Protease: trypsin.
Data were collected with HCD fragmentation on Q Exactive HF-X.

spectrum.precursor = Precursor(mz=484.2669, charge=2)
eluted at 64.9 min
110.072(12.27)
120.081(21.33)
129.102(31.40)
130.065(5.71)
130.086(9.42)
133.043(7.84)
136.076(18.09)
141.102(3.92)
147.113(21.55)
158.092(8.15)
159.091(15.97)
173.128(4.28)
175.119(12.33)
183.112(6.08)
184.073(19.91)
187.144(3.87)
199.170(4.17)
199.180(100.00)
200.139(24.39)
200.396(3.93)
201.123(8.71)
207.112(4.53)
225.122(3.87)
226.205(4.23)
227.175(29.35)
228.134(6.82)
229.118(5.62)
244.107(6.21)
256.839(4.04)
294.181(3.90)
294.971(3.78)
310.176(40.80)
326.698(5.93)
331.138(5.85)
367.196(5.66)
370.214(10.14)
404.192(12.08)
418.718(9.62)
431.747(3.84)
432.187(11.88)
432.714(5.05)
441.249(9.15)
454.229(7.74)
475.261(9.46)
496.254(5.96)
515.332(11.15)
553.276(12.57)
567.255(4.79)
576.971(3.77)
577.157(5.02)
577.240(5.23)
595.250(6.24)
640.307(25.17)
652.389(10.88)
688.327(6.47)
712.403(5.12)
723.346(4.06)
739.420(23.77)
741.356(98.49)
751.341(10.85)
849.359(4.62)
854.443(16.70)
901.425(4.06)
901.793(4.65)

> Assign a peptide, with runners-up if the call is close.
LLTSGWYK
Assignment confidence: firm

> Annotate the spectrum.
y1 (147.113); y2 (310.176); y3 (496.254); y4 (553.276); y5 (640.307); y6 (741.356); y7 (854.443); b2 (227.175); y1-H2O (129.102); y1-NH3 (130.086); y6-H2O (723.346); y7-H2O(2+) (418.718); a2 (199.180); precursor-H2O(2+) (475.261); int GW (244.107); int SGW (331.138); int TSGW (432.187); Y immonium (136.076); W immonium (159.091)

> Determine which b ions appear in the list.
b2.

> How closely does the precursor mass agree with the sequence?
Computed m/z 484.2660, giving +1.8 ppm error.

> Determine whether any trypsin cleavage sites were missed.
No missed sites.